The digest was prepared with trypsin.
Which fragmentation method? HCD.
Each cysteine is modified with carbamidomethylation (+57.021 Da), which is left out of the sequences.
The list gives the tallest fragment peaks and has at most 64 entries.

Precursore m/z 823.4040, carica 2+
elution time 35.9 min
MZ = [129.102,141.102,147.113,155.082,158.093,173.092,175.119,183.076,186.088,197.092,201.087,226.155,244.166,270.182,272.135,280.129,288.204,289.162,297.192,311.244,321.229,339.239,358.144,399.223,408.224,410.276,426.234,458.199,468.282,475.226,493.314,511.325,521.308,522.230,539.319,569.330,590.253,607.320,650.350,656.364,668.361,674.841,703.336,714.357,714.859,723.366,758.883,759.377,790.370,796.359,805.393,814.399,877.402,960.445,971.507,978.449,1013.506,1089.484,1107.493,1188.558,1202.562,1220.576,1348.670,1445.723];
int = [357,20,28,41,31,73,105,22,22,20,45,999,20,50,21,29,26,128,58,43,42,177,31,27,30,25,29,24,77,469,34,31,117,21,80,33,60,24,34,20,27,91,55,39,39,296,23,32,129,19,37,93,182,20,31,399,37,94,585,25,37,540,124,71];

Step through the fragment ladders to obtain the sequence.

Precursor at m/z 823.4040 and 2+, hence neutral mass 1644.793 Da.

y ions read from the C-terminal end; the starting point is water plus a proton (19.018):
y1 175.119: +156.101 = R
y2 289.162: +114.043 = N
y 475.226: +186.064 = a gap that could be W, or A + D, or E + G
y 590.253: +115.027 = D
y 703.336: +113.083 = L/I
y 790.370: +87.034 = S
y 877.402: +87.032 = S
y 978.449: +101.047 = T
y 1107.493: +129.044 = E
y 1220.576: +113.083 = L/I
y 1348.670: +128.094 = K
y 1445.723: +97.053 = P
From the last y ion to the whole peptide (MH+): 200.08 = a gap that could be A + E

b ladder, starting at 1.007 for a proton, read from the N-terminus:
b2 201.087: +200.080 = a gap that could be A + E
b4 426.234: +225.147 = a gap that could be K + P
b5 539.319: +113.085 = L/I
b6 668.361: +129.042 = E

The steps fix (200.080 Da)PKLETSSLD(186.064 Da)NR, where a mass stands for residues that they leave open. Each L may be isoleucine.

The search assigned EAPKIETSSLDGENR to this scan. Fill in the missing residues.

200.080 = EA (calculated 200.080)
186.064 = GE (calculated 186.064)
The whole peptide comes to 1644.795 Da, against 1644.793 measured.

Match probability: 99%
Ion assignments: 175.12 [y1+], 289.16 [y2+], 475.23 [y4+], 590.25 [y5+], 703.34 [y6+], 790.37 [y7+], 877.40 [y8+], 978.45 [y9+], 1107.49 [y10+], 1220.58 [y11+], 1348.67 [y12+], 674.84 [y12++], 1445.72 [y13+], 723.37 [y13++], 758.88 [y14++], 201.09 [b2+], 426.23 [b4+], 539.32 [b5+], 668.36 [b6+], 158.09 [y1-NH3+], 272.14 [y2-NH3+], 458.20 [y4-NH3+], 960.45 [y9-H2O+], 1089.48 [y10-H2O+], 1202.56 [y11-H2O+], 714.36 [y13-H2O++], 714.86 [y13-NH3++], 183.08 [b2-H2O+], 280.13 [b3-H2O+], 408.22 [b4-H2O+], 521.31 [b5-H2O+], 650.35 [b6-H2O+], 173.09 [a2+], 511.33 [a5+], 814.40 [p-H2O++], 226.16 [PK internal], 297.19 [APK internal], 339.24 [PKI internal], 410.28 [APKI internal], 468.28 [PKIE internal], 569.33 [PKIET internal], 656.36 [PKIETS internal]